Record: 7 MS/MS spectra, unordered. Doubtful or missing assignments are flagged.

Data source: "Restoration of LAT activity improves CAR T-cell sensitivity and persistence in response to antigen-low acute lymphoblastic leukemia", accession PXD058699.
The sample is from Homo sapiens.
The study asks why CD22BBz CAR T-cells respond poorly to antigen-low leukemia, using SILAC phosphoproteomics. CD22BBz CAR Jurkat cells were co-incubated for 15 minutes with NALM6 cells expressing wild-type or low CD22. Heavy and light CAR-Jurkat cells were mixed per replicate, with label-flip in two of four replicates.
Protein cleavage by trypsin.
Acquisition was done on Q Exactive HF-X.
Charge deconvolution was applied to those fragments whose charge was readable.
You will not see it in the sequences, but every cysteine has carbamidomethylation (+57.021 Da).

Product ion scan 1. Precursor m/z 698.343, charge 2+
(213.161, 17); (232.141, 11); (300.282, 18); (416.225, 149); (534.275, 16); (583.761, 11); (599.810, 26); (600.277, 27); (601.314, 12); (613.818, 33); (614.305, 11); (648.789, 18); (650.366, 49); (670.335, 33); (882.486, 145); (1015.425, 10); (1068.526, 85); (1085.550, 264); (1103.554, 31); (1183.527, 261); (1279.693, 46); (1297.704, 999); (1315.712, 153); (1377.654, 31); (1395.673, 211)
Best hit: VLPAFRES(ph)PSGR (confidence 0.90)
Formula: C58H95N18O20P | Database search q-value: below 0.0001 | Residues whose order the peaks leave open: V1-L2, P3-S8, P9-S10, G11-R12
Fragment annotation: 232.141 (y2); 416.225 (y4); 1183.527 (y10); 213.161 (b2); 1085.550 (y10-98); 882.486 (b8-98); 1395.673 (p); 601.314 (PAFRE internal)

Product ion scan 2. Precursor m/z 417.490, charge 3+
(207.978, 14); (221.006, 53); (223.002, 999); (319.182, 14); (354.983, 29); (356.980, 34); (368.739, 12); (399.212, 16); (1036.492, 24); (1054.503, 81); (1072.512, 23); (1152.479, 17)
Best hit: S(ph)RSHS(ph)HSHR (confidence 0.20) or SRS(ph)HS(ph)HSHR (confidence 0.20) or S(ph)RS(ph)HSHSHR (confidence 0.15)
Fragment annotation for the leading candidate: 399.212 (y3)

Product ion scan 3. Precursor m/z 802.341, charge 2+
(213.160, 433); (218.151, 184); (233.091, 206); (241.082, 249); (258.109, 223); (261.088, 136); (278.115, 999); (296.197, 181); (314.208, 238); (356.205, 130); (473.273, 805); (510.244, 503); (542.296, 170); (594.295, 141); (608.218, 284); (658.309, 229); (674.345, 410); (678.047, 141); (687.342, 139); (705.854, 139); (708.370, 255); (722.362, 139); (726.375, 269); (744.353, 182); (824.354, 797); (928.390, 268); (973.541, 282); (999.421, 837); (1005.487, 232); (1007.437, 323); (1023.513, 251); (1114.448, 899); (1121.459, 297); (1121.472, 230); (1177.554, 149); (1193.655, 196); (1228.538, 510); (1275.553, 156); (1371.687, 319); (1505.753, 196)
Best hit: VLTANS(ph)NPSS(ph)PSAAK (confidence 0.95)
Formula: C60H104N18O29P2 | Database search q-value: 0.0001 | Residues whose order the peaks leave open: V1-L2, A4-N7, P8-S10, P11-A13, A14-K15
Fragment annotation: 218.151 (y2); 473.273 (y5); 824.354 (y8); 213.160 (b2); 314.208 (b3); 542.296 (y6-98); 726.375 (y8-98); 1121.459 (y11-98); 296.197 (b3-18)

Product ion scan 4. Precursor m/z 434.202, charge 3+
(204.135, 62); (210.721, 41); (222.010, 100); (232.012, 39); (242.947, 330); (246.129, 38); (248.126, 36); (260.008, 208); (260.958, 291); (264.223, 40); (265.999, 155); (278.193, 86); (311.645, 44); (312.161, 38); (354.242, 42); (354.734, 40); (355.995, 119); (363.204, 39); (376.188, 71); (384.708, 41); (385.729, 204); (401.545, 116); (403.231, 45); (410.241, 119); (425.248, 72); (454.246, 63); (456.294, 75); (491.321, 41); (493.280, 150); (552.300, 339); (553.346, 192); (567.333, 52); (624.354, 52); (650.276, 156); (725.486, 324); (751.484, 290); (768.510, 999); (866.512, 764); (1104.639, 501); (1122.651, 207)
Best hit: S(ph)RSRT(ph)PPAIR (confidence 0.25) or SRS(ph)RT(ph)PPAIR (confidence 0.20) or S(ph)RS(ph)RTPPAIR (confidence 0.10)
Fragment annotation for the leading candidate: 456.294 (y4); 553.346 (y5); 650.276 (b5-98); 401.545 (p-98^3+)

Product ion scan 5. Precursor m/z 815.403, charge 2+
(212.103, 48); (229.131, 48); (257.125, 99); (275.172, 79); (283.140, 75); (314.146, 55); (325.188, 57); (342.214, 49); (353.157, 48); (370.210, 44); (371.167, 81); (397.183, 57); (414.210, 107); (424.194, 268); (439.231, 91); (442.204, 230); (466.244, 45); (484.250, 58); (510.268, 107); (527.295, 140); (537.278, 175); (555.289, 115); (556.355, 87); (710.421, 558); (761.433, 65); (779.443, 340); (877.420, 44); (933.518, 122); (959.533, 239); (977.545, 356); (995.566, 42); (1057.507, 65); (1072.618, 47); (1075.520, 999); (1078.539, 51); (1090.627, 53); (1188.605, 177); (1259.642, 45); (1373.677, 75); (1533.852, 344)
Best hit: GGAAGGALPTS(ph)PGPALGAK (confidence 0.99)
Formula: C67H113N20O25P | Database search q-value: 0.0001 | Residues whose order the peaks leave open: G1-A4, P9-T10, P12-L16, G17-K19
Fragment annotation: 275.172 (y3); 710.421 (y8); 877.420 (y9); 1075.520 (y11); 1188.605 (y12); 1259.642 (y13); 1373.677 (y15); 257.125 (b4); 314.146 (b5); 371.167 (b6); 442.204 (b7); 555.289 (b8); 779.443 (y9-98); 977.545 (y11-98); 1057.507 (y11-18); 1090.627 (y12-98); 353.157 (b6-18); 424.194 (b7-18); 537.278 (b8-18); 229.131 (a4); 414.210 (a7); 527.295 (a8)

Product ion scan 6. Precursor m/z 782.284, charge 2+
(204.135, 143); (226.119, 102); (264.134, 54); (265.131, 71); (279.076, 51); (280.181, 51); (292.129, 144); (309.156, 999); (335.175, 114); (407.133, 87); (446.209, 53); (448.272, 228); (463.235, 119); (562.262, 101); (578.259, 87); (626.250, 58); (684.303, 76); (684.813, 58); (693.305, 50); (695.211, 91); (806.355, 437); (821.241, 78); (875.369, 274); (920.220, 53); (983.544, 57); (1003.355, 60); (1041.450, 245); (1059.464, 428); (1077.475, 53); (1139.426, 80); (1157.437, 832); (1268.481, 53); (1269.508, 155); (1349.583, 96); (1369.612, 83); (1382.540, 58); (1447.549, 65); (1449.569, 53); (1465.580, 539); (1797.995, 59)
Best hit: T(ph)PQPSS(ph)PMDQMGK (confidence 0.98)
Formula: C57H96N16O27P2S2 | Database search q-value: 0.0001 | Residues whose order the peaks leave open: P4-S6, P7-M8, G12-K13
Fragment annotation: 204.135 (y2); 335.175 (y3); 463.235 (y4); 578.259 (y5); 806.355 (y7); 1157.437 (y10); 1382.540 (y12); 279.076 (b2); 407.133 (b3); 446.209 (y4-17); 875.369 (y8-98); 1059.464 (y10-98); 1139.426 (y10-18); 1268.481 (y11-17); 309.156 (b3-98); 1003.355 (b9-98); 226.119 (PQ internal); 695.211 (PSS(ph)PMD internal)

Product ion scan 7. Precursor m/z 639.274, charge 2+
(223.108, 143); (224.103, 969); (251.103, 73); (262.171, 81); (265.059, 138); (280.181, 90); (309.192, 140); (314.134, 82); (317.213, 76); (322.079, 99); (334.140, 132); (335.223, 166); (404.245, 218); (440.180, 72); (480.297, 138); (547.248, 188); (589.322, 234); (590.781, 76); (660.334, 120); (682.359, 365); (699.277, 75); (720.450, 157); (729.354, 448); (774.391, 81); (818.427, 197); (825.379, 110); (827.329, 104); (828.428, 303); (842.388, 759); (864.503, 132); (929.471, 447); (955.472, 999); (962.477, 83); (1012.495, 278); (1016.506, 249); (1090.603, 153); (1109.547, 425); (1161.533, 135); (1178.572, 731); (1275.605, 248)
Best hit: YSTVS(ph)LQEDR (confidence 0.99)
Formula: C50H81N14O23P | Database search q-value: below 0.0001 | Residues whose order the peaks leave open: Y1-S2, T3-V4, Q7-R10
Fragment annotation: 547.248 (y4); 660.334 (y5); 827.329 (y6); 251.103 (b2); 729.354 (y6-98); 828.428 (y7-98); 929.471 (y8-98); 1016.506 (y9-98); 334.140 (b3-18); 223.108 (a2)